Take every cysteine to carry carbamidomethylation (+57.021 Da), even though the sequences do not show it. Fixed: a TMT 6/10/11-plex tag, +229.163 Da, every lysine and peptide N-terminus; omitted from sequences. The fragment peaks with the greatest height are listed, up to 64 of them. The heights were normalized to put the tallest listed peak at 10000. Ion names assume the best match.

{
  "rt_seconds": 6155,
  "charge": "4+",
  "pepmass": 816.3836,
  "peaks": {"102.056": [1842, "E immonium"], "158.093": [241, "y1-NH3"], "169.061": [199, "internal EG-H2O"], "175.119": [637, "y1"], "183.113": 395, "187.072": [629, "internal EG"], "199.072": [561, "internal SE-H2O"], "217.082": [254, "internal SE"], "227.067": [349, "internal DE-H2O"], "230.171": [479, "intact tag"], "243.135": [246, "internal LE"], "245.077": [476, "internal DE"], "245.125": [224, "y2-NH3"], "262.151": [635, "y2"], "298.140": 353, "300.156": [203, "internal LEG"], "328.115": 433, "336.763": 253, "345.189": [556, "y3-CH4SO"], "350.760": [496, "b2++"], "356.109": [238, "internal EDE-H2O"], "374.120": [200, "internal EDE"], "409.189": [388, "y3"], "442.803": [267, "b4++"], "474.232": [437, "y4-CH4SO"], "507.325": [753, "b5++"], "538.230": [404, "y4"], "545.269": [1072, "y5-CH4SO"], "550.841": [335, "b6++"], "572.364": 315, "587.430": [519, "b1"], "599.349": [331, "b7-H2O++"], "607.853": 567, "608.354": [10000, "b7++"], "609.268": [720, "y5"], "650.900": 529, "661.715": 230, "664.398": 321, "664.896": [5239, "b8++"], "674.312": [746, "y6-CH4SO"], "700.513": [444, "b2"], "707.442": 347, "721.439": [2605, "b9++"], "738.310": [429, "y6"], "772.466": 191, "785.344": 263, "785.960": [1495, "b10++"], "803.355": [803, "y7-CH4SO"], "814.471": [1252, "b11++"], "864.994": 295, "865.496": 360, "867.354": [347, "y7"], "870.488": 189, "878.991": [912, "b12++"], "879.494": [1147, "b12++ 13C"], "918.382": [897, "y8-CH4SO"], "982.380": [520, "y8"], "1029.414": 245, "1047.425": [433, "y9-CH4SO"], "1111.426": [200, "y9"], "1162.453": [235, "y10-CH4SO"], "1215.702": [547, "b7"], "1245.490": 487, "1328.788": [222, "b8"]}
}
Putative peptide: KLPSESDLLEGEVT(ph)DEDEEAEM(ox)SR
Match probability: 99%
Molecular formula: C126[13C]8H219N30[15N]2O57PS | Mass error: +5.0 ppm | Bonds covered: 20 of 23 | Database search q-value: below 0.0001 | Source protein: Inactive phospholipase C-like protein 1 (Plcl1, Q3USB7) | Protein's organism: Mus musculus | Residues whose order the peaks leave open: P3-S4, V13-D15

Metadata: Organism: Mus musculus. Phosphoproteomics of mouse models of neurodegeneration (CK-p25, 5XFAD, Tau P301S) in hippocampus and cortex, compared with wild-type or control mice. TMT-multiplexed peptides were enriched for phosphotyrosine, MAPK/CDK substrate motifs or global phosphopeptides. Experimental condition: method: TMT labelled, phosphopeptide enrichment, LC-MS/MS. Digested with trypsin. For these spectra the fragmentation method was HCD.